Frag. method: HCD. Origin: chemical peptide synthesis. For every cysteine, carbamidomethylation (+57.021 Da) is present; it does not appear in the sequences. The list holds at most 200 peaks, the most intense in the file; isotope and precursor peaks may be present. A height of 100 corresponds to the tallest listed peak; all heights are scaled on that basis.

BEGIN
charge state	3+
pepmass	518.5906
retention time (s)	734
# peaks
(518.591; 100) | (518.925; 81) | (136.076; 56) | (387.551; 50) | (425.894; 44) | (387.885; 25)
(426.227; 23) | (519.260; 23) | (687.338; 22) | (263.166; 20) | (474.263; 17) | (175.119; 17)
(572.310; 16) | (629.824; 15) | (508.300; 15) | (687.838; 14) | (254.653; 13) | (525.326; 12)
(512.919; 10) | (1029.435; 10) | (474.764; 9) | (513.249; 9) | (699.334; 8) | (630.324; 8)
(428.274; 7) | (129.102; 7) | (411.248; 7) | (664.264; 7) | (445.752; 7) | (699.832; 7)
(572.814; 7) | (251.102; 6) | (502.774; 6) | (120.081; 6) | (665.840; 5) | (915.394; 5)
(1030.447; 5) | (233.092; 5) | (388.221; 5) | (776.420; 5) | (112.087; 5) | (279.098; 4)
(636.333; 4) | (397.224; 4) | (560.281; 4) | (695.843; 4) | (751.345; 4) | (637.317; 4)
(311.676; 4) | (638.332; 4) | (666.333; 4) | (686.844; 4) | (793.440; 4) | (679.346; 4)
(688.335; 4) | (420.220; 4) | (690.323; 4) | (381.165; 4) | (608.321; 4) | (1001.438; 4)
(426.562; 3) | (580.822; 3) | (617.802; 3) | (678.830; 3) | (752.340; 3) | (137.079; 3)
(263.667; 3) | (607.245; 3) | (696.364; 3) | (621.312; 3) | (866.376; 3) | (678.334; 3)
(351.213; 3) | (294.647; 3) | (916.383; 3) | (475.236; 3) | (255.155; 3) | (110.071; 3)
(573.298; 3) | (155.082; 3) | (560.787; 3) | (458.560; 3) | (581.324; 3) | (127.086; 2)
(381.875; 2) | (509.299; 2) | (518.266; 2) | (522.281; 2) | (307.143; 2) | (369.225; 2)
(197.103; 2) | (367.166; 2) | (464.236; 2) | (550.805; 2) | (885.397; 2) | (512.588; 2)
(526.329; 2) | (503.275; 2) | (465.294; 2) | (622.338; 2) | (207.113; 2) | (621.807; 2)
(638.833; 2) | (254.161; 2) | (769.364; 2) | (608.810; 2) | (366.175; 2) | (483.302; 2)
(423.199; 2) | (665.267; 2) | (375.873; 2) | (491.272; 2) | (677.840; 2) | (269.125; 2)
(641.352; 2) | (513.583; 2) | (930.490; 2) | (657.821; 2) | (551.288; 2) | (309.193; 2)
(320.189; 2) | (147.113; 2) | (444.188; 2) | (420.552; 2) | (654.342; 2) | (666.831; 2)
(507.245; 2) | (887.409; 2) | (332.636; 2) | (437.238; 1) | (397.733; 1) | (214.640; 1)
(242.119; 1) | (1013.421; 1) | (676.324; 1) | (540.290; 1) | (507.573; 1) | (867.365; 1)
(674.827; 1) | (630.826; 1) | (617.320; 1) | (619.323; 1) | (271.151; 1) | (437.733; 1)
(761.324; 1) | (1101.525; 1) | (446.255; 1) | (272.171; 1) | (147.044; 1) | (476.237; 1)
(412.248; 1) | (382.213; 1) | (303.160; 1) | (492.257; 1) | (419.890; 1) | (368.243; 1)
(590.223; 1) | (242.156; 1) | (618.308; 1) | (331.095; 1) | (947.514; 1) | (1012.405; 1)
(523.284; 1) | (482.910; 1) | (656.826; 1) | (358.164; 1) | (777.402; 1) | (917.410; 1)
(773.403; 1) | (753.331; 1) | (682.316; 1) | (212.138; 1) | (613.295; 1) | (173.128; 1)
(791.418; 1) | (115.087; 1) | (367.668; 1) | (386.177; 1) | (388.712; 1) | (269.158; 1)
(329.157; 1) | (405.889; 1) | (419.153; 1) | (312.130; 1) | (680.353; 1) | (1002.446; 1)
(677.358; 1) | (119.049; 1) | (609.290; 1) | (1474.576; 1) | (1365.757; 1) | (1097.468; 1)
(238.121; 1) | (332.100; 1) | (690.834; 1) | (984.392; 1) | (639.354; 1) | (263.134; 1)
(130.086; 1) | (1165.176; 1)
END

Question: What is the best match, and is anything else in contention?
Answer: YDDGRGPPGNPPRR
Reliability: 99%

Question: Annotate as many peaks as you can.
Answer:
immonium R-NH3	112.09
int GP-CO	127.09
immonium Y	136.08
immonium Y M+1	137.08
int GP	155.08
y1	175.12
y3^2	214.64
a2	251.10
int PR	254.16
y4-NH3^2	254.65
y4-NH3^2 M+1	255.16
y4^2	263.17
y4^2 M+1	263.67
int PGN	269.13
int GRG	271.15
b2	279.10
y5-NH3^2	311.68
y5^2	320.19
int DGR	329.16
b6^2	332.64
int PPR	351.21
int PPGN	366.18
b7^2	381.17
int DGRG	386.18
y11^3	387.55
y11^3 M+1	387.89
y11^3 M+2	388.22
y7-NH3^2	388.71
y7^2	397.22
y3-NH3	411.25
y3-NH3 M+1	412.25
y12^3	425.89
y12^3 M+1	426.23
y12^3 M+2	426.56
y3	428.27
y8-NH3^2	437.24
y8^2	445.75
y8^2 M+1	446.26
y13^3	464.24
y9^2	474.26
y9^2 M+1	474.76
y4-NH3	508.30
y4-NH3 M+1	509.30
parent-H2O^3	512.59
parent-NH3^3	512.92
parent-NH3^3 M+1	513.25
parent-NH3^3 M+2	513.58
parent^3	518.59
parent^3 M+1	518.93
parent^3 M+2	519.26
y4	525.33
y4 M+1	526.33
int PPGNPP	560.28
y11-NH3^2	572.31
y11-NH3^2 M+1	572.81
y11^2	580.82
y11^2 M+1	581.32
b5-NH3	590.22
b5	607.25
y5-NH3	622.34
y12-NH3^2	629.82
y12-NH3^2 M+1	630.32
y12-NH3^2 M+2	630.83
y12^2	638.33
y12^2 M+1	638.83
b6	664.26
b6 M+1	665.27
y13-H2O^2	686.84
y13-NH3^2	687.34
y13-NH3^2 M+1	687.84
y13-NH3^2 M+2	688.34
b13^2	690.32
y13^2	695.84
b7	761.32
y7-NH3	776.42
y7	793.44
b9	915.39
y9-NH3	930.49
y9	947.51
a10	1001.44
a10 M+1	1002.45
b10-NH3	1012.41
b10	1029.44
b10 M+1	1030.45